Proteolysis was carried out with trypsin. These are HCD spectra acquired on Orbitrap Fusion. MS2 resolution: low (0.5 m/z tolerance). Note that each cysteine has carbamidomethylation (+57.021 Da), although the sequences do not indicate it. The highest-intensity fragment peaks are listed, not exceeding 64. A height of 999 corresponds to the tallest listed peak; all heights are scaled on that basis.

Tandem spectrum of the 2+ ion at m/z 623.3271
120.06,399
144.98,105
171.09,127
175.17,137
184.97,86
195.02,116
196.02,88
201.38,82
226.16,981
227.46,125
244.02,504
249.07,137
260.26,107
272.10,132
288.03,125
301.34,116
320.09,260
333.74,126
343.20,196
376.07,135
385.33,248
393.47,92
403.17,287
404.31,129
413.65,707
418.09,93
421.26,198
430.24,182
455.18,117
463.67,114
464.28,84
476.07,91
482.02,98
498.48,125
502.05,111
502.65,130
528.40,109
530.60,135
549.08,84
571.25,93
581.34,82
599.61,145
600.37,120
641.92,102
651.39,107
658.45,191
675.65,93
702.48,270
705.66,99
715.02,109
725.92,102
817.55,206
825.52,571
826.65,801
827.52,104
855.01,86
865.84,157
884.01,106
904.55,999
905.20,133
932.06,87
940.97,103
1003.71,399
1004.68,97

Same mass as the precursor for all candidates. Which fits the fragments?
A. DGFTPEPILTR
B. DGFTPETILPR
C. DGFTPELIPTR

It is B, DGFTPETILPR.

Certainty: 99%
Peaks accounted for:
413.65	y7^2
825.52	y7
120.06	Imm-F
403.17	b4-H2O
320.09	b3
385.33	y3
421.26	b4
175.17	y1
272.10	y2
498.48	y4